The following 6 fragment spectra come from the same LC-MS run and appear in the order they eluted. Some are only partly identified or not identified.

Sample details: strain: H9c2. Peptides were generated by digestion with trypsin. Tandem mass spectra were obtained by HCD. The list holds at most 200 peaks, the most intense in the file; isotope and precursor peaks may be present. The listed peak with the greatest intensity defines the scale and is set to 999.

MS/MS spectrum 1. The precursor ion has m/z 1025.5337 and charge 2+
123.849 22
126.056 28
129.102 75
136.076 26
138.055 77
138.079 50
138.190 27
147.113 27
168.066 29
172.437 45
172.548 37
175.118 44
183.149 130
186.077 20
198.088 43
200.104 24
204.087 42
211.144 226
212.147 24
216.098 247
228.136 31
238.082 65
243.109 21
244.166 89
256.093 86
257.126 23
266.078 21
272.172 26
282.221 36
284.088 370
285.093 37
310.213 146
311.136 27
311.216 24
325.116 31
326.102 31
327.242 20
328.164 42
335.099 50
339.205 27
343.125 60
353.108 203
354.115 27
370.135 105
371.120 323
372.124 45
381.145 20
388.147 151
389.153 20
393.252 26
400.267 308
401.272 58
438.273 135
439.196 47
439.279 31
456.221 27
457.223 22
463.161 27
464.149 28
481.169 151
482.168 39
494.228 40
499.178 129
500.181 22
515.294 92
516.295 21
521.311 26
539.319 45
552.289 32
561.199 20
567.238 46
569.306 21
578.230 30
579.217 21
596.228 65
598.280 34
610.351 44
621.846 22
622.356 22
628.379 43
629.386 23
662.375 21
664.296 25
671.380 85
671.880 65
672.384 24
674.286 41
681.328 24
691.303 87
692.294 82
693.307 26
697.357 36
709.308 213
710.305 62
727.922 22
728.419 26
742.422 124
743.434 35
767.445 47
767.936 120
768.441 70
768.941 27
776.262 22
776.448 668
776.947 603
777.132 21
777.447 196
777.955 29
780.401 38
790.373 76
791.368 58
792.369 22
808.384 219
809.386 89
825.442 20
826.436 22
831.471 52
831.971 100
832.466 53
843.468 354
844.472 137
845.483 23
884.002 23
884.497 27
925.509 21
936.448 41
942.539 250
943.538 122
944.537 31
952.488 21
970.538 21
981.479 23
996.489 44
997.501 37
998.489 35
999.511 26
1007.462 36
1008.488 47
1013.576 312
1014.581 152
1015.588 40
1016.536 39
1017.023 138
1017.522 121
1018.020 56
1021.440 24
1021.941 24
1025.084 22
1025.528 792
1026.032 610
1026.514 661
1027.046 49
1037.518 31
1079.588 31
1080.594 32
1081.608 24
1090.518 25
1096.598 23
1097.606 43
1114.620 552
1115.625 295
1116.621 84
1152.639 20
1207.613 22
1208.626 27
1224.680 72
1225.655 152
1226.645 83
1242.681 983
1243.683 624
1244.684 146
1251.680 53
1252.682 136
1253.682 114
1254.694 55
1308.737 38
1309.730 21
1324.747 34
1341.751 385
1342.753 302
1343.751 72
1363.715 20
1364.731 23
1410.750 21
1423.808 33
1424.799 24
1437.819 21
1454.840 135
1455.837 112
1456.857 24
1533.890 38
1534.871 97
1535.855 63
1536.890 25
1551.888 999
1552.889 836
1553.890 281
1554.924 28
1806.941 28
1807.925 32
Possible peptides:
1) N(-nh3)GESQPLVQTAVTNIDRPK, uncertain
2) NGESQ(-nh3)PLVQTAVTNIDRPK, outside chance
Peak identities (top candidate):
129.102  y1-H2O
147.113  y1
183.149  internal PL-CO
198.088  internal SQ-H2O
211.144  internal PL
212.147  internal PL isotope
216.098  internal SQ
228.136  internal VQ
244.166  y2
256.093  a3
266.078  b3-H2O
284.088  b3
285.093  b3 isotope
310.213  internal PLV
311.216  internal PLV isotope
339.205  internal QPL
343.125  a4
353.108  b4-H2O
354.115  b4-H2O isotope
371.120  b4
372.124  b4 isotope
400.267  y3
401.272  y3 isotope
438.273  internal QPLV
439.279  internal QPLV isotope
481.169  b5-H2O
482.168  b5-H2O isotope
499.178  b5
500.181  b5 isotope
515.294  y4
516.295  y4 isotope
539.319  internal PLVQT
596.228  b6
621.846  y11++
628.379  y5
629.386  y5 isotope
662.375  y12-H2O++
671.380  y12++
671.880  y12++ isotope
672.384  y12++ 2nd isotope
691.303  b7-H2O
692.294  b7-NH3
727.922  y13++
728.419  y13++ isotope
742.422  y6
767.445  y14-H2O++
767.936  y14-NH3++
768.441  y14-NH3++ isotope
768.941  y14-NH3++ 2nd isotope
776.448  y14++
776.947  y14++ isotope
777.447  y14++ 2nd isotope
777.955  y14++ 3rd isotope
790.373  b8-H2O
808.384  b8
809.386  b8 isotope
826.436  y7-NH3
831.471  y15-H2O++
831.971  y15-NH3++
832.466  y15-NH3++ isotope
843.468  y7
844.472  y7 isotope
845.483  y7 2nd isotope
925.509  y8-NH3
936.448  b9
942.539  y8
943.538  y8 isotope
944.537  y8 2nd isotope
952.488  b18++
1013.576  y9
1014.581  y9 isotope
1015.588  y9 2nd isotope
1016.536  precursor-H2O++
1017.023  precursor-NH3++
1017.522  precursor-NH3++ isotope
1018.020  precursor-NH3++ 2nd isotope
1025.528  precursor++
1026.032  precursor++ isotope
1090.518  b11-H2O
1097.606  y10-NH3
1114.620  y10
1115.625  y10 isotope
1116.621  y10 2nd isotope
1224.680  y11-H2O
1225.655  y11-NH3
1242.681  y11
1243.683  y11 isotope
1244.684  y11 2nd isotope
1341.751  y12
1342.753  y12 isotope
1343.751  y12 2nd isotope
1437.819  y13-NH3
1454.840  y13
1455.837  y13 isotope
1533.890  y14-H2O
1534.871  y14-NH3
1551.888  y14
1552.889  y14 isotope
1553.890  y14 2nd isotope

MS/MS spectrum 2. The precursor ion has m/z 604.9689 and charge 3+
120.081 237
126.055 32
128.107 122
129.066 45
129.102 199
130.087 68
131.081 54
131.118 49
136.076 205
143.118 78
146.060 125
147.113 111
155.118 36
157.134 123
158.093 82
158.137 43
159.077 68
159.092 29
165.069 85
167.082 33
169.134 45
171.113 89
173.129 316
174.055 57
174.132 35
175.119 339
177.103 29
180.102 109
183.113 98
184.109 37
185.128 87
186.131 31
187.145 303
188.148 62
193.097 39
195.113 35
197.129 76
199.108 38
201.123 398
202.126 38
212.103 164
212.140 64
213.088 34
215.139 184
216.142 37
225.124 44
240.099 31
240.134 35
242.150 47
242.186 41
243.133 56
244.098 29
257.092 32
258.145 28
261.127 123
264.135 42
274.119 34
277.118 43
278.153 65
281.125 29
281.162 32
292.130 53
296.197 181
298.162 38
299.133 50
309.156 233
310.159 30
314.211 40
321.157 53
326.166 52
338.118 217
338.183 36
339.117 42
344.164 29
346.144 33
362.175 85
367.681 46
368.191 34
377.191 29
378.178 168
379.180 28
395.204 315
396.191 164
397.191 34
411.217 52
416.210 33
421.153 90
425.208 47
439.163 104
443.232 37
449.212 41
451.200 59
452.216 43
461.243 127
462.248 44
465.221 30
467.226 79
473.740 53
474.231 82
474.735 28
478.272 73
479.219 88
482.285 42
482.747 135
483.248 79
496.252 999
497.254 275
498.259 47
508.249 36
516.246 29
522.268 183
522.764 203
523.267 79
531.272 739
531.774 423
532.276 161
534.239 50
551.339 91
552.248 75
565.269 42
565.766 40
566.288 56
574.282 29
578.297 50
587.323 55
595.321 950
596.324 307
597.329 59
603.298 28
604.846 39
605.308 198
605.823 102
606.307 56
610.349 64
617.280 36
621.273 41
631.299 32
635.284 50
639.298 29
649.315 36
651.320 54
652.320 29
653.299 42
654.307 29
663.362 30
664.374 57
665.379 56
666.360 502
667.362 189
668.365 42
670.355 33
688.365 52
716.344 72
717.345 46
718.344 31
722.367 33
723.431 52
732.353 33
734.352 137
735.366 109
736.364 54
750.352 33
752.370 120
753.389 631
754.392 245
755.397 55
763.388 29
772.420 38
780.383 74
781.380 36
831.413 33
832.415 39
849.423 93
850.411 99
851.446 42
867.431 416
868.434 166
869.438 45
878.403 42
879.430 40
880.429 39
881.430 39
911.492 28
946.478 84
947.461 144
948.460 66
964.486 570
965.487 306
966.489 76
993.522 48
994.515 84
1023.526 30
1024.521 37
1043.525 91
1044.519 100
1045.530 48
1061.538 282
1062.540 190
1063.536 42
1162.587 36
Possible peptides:
1) VTIM(ox)W(kyn)TPPNSAVTGYR, probable
Precursor mass error: -1.5 ppm
Peak identities:
131.081  internal SA-CO
136.076  Imm-Y
143.118  internal AV-CO
158.093  y1-NH3
159.077  internal SA
159.092  Imm-W
171.113  internal AV
173.129  a2
174.132  a2 isotope
175.119  y1
183.113  b2-H2O
184.109  internal PN-CO
187.145  internal TI-CO
188.148  internal TI-CO isotope
195.113  internal PP
197.129  internal TI-H2O
199.108  internal TP
201.123  b2
202.126  b2 isotope
212.103  internal PN
215.139  internal TI
216.142  internal TI isotope
240.134  internal SAV-H2O
258.145  internal SAV
261.127  internal IM(ox)
264.135  internal W(kyn)T-CO
274.119  internal W(kyn)T-H2O
281.125  internal PNS-H2O
292.130  internal W(kyn)T
296.197  b3-H2O
298.162  y5++
299.133  internal PNS
309.156  internal PPN
310.159  internal PPN isotope
314.211  b3
321.157  y2-NH3
338.118  internal M(ox)W(kyn)
338.183  y2
339.117  internal M(ox)W(kyn) isotope
344.164  internal TIM(ox)-H2O
362.175  internal TIM(ox)
368.191  y7-H2O++
377.191  y3-H2O
378.178  y3-NH3
379.180  y3-NH3 isotope
395.204  y3
396.191  internal PPNS
397.191  internal PPNS isotope
421.153  internal M(ox)W(kyn)T-H2O
439.163  internal M(ox)W(kyn)T
443.232  b4-H2O
451.200  internal IM(ox)W(kyn)
461.243  b4
462.248  b4 isotope
467.226  internal PPNSA
473.740  y9-H2O++
474.231  y9-NH3++
474.735  y9-NH3++ isotope
482.747  y9++
483.248  y9++ isotope
496.252  y4
497.254  y4 isotope
498.259  y4 2nd isotope
522.268  y10-H2O++
522.764  y10-NH3++
523.267  y10-NH3++ isotope
531.272  y10++
531.774  y10++ isotope
532.276  y10++ 2nd isotope
552.248  internal TIM(ox)W(kyn)
578.297  y5-NH3
587.323  b5-CH4SO
595.321  y5
596.324  y5 isotope
597.329  y5 2nd isotope
651.320  b5
652.320  b5 isotope
666.360  y6
667.362  y6 isotope
668.365  y6 2nd isotope
688.365  b6-CH4SO
734.352  b6-H2O
750.352  y13++
752.370  b6
753.389  y7
754.392  y7 isotope
755.397  y7 2nd isotope
831.413  b7-H2O
849.423  b7
850.411  y8-NH3
867.431  y8
868.434  y8 isotope
869.438  y8 2nd isotope
946.478  b8
947.461  y9-NH3
948.460  y9-NH3 isotope
964.486  y9
965.487  y9 isotope
966.489  y9 2nd isotope
1043.525  y10-H2O
1044.519  y10-NH3
1045.530  y10-NH3 isotope
1061.538  y10
1062.540  y10 isotope
1063.536  y10 2nd isotope
1162.587  y11

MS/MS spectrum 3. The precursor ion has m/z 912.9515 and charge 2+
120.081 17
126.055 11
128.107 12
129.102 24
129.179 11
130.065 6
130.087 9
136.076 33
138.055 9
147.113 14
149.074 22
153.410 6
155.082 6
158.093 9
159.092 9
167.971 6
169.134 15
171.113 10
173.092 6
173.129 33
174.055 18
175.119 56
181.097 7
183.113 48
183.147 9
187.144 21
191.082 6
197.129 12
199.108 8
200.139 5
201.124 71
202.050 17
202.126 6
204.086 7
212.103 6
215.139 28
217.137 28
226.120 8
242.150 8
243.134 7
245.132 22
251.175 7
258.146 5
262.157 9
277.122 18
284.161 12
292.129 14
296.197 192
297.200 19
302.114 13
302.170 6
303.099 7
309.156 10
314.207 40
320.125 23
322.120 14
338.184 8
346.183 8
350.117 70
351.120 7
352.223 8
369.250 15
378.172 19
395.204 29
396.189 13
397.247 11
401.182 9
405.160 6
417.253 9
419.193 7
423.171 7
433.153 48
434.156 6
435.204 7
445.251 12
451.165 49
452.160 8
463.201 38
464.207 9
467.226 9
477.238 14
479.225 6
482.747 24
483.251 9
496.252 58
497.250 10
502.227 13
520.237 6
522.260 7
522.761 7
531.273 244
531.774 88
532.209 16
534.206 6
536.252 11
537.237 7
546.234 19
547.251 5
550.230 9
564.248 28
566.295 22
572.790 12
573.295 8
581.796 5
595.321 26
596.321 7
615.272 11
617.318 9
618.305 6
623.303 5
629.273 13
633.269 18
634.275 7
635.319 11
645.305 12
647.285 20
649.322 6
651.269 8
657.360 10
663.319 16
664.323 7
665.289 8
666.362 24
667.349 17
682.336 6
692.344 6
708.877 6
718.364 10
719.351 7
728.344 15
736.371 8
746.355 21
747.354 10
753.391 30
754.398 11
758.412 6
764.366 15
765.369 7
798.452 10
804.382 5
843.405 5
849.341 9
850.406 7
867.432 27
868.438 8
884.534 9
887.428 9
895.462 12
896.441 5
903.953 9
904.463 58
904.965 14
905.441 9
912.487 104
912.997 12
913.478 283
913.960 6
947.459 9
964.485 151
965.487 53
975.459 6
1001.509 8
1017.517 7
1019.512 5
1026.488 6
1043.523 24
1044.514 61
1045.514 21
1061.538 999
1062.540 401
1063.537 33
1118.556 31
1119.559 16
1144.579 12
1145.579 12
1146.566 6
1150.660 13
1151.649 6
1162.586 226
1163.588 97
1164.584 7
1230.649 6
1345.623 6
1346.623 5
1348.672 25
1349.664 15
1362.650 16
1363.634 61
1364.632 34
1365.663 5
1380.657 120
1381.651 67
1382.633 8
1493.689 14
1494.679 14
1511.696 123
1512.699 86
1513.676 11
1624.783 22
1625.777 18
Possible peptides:
1) VTIMW(diox)TPPNSAVTGYR, probable
Precursor mass error: +0.5 ppm
Peak identities:
136.076  Imm-Y
158.093  y1-NH3
159.092  Imm-W
171.113  internal AV
173.129  a2
175.119  y1
181.097  internal TP-H2O
183.113  b2-H2O
187.144  internal TI-CO
197.129  internal TI-H2O
199.108  internal TP
201.124  b2
202.126  b2 isotope
212.103  internal PN
215.139  internal TI
217.137  internal IM-CO
245.132  internal IM
258.146  internal SAV
292.129  internal W(diox)T-CO
296.197  b3-H2O
297.200  b3-H2O isotope
302.114  internal W(diox)T-H2O
309.156  internal PPN
314.207  b3
320.125  internal W(diox)T
322.120  internal MW(diox)-CO
338.184  y2
350.117  internal MW(diox)
351.120  internal MW(diox) isotope
395.204  y3
396.189  internal PPNS
417.253  a4
433.153  internal MW(diox)T-H2O
434.156  internal MW(diox)T-H2O isotope
445.251  b4
451.165  internal MW(diox)T
463.201  internal IMW(diox)
464.207  internal IMW(diox) isotope
467.226  internal PPNSA
479.225  y4-NH3
482.747  y9++
483.251  y9++ isotope
496.252  y4
531.273  y10++
531.774  y10++ isotope
564.248  internal TIMW(diox)
566.295  internal PPNSAV
572.790  y11-H2O++
573.295  y11-H2O++ isotope
581.796  y11++
595.321  y5
596.321  y5 isotope
635.319  a5
645.305  b5-H2O
663.319  b5
664.323  b5 isotope
666.362  y6
736.371  a6
746.355  b6-H2O
747.354  b6-H2O isotope
753.391  y7
754.398  y7 isotope
764.366  b6
765.369  b6 isotope
804.382  y14-NH3++
843.405  b7-H2O
850.406  y8-NH3
867.432  y8
868.438  y8 isotope
903.953  precursor-H2O++
947.459  y9-NH3
964.485  y9
965.487  y9 isotope
1043.523  y10-H2O
1044.514  y10-NH3
1045.514  y10-NH3 isotope
1061.538  y10
1062.540  y10 isotope
1063.537  y10 2nd isotope
1144.579  y11-H2O
1145.579  y11-H2O isotope
1162.586  y11
1163.588  y11 isotope
1164.584  y11 2nd isotope
1362.650  y12-H2O
1363.634  y12-NH3
1364.632  y12-NH3 isotope
1380.657  y12
1381.651  y12 isotope
1493.689  y13-H2O
1494.679  y13-NH3
1511.696  y13
1512.699  y13 isotope
1624.783  y14
1625.777  y14 isotope

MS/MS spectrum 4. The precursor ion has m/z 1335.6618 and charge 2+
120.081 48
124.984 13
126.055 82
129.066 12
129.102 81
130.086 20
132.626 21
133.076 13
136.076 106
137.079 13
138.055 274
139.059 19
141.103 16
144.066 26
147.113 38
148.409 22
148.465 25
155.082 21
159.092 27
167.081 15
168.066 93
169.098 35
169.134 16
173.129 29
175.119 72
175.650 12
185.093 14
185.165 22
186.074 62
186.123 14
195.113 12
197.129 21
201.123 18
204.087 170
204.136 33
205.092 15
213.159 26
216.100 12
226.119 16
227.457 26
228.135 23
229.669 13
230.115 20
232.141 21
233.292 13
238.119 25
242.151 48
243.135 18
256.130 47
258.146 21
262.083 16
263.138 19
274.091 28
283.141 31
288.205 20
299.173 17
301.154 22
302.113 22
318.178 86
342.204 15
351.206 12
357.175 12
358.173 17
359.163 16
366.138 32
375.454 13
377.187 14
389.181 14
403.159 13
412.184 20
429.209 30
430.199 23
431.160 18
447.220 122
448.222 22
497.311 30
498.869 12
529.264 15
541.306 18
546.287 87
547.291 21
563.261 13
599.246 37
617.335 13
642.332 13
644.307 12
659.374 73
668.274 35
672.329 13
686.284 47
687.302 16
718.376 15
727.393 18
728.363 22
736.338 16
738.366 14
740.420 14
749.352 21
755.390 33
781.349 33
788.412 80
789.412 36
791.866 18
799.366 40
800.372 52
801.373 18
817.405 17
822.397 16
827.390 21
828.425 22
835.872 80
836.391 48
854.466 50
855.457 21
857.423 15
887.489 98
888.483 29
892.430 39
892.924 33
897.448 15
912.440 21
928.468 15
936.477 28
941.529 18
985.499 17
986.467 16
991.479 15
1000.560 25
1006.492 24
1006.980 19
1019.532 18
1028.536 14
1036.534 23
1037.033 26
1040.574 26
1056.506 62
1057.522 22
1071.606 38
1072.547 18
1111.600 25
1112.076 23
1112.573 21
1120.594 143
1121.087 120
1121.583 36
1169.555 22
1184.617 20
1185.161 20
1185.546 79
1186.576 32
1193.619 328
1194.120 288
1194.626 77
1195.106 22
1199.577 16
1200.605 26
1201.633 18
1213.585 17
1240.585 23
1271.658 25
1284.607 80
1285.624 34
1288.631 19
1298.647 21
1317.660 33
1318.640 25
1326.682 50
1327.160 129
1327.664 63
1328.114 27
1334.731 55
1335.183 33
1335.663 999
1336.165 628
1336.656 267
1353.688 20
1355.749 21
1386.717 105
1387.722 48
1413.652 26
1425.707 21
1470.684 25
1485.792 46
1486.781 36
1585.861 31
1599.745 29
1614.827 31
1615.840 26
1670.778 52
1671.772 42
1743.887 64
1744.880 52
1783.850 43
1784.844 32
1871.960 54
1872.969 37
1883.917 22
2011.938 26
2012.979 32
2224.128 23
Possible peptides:
1) N(-nh3)GFEPASLKEEVGEEAIVELVENGK, favoured
Peak identities:
120.081  Imm-F
129.102  y1-H2O
130.086  y1-NH3
141.103  internal PA-CO
147.113  y1
169.098  internal PA
173.129  internal SL-CO
185.165  internal IV-CO
186.123  y2-H2O
201.123  internal SL
204.136  y2
213.159  internal IV
238.119  internal PAS-H2O
243.135  internal EL
256.130  internal PAS
258.146  internal KE
301.154  y3-NH3
302.113  b3
318.178  y3
342.204  internal IVE
403.159  a4
429.209  y4-H2O
430.199  y4-NH3
431.160  b4
447.220  y4
448.222  y4 isotope
497.311  internal PASLK
529.264  y5-NH3
546.287  y5
547.291  y5 isotope
599.246  b6
659.374  y6
668.274  b7-H2O
686.284  b7
781.349  b8-H2O
788.412  y7
789.412  y7 isotope
791.866  b15-NH3++
799.366  b8
800.372  b15++
835.872  b16++
887.489  y8
892.430  b17++
892.924  b17++ isotope
936.477  y17++
1000.560  y9
1006.492  b19++
1036.534  y19++
1037.033  y19++ isotope
1056.506  b10
1071.606  y10
1111.600  y21-H2O++
1112.076  y21-NH3++
1112.573  y21-NH3++ isotope
1120.594  y21++
1121.087  y21++ isotope
1121.583  y21++ 2nd isotope
1185.546  b11
1284.607  b12
1326.682  precursor-H2O++
1327.160  precursor-NH3++
1327.664  precursor-NH3++ isotope
1335.663  precursor++
1336.165  precursor++ isotope
1336.656  precursor++ 2nd isotope
1386.717  y13
1387.722  y13 isotope
1470.684  b14
1485.792  y14
1599.745  b15
1614.827  y15
1615.840  y15 isotope
1670.778  b16
1671.772  b16 isotope
1743.887  y16
1744.880  y16 isotope
1783.850  b17
1784.844  b17 isotope
1871.960  y17
1872.969  y17 isotope
2011.938  b19
2224.128  b21

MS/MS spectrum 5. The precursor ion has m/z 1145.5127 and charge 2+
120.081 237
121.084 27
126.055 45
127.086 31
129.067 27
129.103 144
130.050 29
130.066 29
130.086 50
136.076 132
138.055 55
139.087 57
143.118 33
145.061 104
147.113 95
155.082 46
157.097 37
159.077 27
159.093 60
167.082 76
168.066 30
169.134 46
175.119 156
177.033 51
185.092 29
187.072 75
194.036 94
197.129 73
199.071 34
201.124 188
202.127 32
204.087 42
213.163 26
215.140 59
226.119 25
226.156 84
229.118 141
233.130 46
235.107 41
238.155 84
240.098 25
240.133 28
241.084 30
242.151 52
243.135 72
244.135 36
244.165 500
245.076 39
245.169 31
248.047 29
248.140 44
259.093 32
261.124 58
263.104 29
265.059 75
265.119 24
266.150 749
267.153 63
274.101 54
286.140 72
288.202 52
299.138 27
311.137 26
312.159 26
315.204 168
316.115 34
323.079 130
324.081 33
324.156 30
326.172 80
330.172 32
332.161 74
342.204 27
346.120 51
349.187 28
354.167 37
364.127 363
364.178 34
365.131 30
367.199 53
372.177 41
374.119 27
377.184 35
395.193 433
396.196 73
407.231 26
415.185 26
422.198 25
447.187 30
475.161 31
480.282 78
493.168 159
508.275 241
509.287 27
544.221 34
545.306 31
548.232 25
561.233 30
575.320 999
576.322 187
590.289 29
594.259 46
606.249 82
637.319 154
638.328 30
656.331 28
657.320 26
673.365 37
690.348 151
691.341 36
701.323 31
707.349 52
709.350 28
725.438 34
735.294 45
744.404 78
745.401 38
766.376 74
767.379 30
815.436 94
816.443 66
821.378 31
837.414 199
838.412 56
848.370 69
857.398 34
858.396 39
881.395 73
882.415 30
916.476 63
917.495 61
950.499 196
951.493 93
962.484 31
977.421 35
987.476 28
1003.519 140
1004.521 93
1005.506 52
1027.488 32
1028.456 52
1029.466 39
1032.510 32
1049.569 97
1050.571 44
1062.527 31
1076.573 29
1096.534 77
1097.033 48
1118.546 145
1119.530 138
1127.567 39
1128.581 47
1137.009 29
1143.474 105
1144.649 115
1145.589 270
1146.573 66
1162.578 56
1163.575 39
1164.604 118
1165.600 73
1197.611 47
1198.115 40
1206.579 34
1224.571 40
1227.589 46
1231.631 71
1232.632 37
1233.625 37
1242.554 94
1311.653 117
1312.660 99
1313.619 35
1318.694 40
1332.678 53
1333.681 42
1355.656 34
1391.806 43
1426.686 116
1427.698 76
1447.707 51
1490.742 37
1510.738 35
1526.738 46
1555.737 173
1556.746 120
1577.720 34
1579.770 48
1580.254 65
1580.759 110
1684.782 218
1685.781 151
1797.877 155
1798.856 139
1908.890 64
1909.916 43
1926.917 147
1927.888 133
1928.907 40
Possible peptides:
1) S(ph)PVELEEDFDVIFDPYAPK, secure
Precursor mass error: -0.9 ppm
Peak identities:
120.081  Imm-F
121.084  Imm-F isotope
129.103  y1-H2O
130.086  y1-NH3
136.076  Imm-Y
147.113  y1
167.082  b2-H3PO4
169.134  internal PV-CO
197.129  internal PV
201.124  internal VE-CO
202.127  internal VE-CO isotope
215.140  internal EL-CO
226.156  y2-H2O
229.118  internal VE
233.130  internal PY-CO
235.107  internal YA
241.084  internal EE-H2O
243.135  internal EL
244.165  y2
245.076  internal ED
245.169  y2 isotope
259.093  internal EE
261.124  internal PY
263.104  internal DF
265.059  b2
266.150  b3-H3PO4
267.153  b3-H3PO4 isotope
315.204  y3
326.172  internal PVE
332.161  internal PYA
342.204  internal VEL
346.120  b3-H2O
354.167  internal ELE-H2O
364.127  b3
365.131  b3 isotope
372.177  internal ELE
374.119  internal EED
395.193  b4-H3PO4
396.196  b4-H3PO4 isotope
447.187  internal DPYA
475.161  b4-H2O
493.168  b4
508.275  b5-H3PO4
575.320  y5
576.322  y5 isotope
606.249  b5
637.319  b6-H3PO4
638.328  b6-H3PO4 isotope
656.331  y11++
690.348  y6
735.294  b6
837.414  y7
838.412  y7 isotope
881.395  b8-H3PO4
950.499  y8
1028.456  b9-H3PO4
1029.466  b9-H3PO4 isotope
1049.569  y9
1050.571  y9 isotope
1096.534  precursor-H3PO4++
1097.033  precursor-H3PO4++ isotope
1137.009  precursor-NH3++
1143.474  b10-H3PO4
1164.604  y10
1165.600  y10 isotope
1242.554  b11-H3PO4
1311.653  y11
1312.660  y11 isotope
1355.656  b12-H3PO4
1426.686  y12
1427.698  y12 isotope
1555.737  y13
1556.746  y13 isotope
1684.782  y14
1685.781  y14 isotope
1797.877  y15
1908.890  y16-H2O
1926.917  y16

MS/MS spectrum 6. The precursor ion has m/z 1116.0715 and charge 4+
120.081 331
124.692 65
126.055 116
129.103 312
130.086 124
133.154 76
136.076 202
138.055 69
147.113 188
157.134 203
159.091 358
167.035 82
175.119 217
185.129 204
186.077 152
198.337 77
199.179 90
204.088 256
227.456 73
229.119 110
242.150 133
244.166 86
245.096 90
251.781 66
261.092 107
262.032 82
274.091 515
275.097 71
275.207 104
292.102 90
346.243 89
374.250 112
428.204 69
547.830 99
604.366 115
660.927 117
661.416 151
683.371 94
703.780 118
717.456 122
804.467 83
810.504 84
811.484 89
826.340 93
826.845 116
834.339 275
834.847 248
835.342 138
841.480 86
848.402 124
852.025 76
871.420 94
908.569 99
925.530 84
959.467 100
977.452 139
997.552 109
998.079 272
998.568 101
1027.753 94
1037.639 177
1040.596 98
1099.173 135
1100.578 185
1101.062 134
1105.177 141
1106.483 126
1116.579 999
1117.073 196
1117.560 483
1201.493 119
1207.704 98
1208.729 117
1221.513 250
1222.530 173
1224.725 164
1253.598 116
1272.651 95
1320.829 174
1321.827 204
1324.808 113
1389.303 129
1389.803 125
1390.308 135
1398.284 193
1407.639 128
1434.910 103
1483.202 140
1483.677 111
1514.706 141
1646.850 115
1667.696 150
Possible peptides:
1) AIVDGNLKLILGLIWTLILHYSISM(ox)PMW(diox)DEEEDEEAKK, outside chance
2) AIVDGNLKLILGLIWTLILHYSISM(ox)PM(diox)WDEEEDEEAKK, outside chance
Peak identities (top candidate):
129.103  y1-H2O
130.086  y1-NH3
136.076  Imm-Y
147.113  y1
157.134  a2
159.091  Imm-W
185.129  b2
275.207  y2
346.243  y3
604.366  b12++
660.927  b13++
683.371  b7
717.456  b14++
810.504  b15++
811.484  b8
834.339  y13++
834.847  y13++ isotope
835.342  y13++ 2nd isotope
848.402  y7
852.025  b16-H2O++
908.569  b17-H2O++
977.452  y8
1037.639  b10
1099.173  b20++
1106.483  y9
1201.493  y19++
1221.513  y10
1320.829  b13
1321.827  b13 isotope
1389.303  b25-NH3++
1389.803  b25-NH3++ isotope
1390.308  b25-NH3++ 2nd isotope
1514.706  y24++
1667.696  y13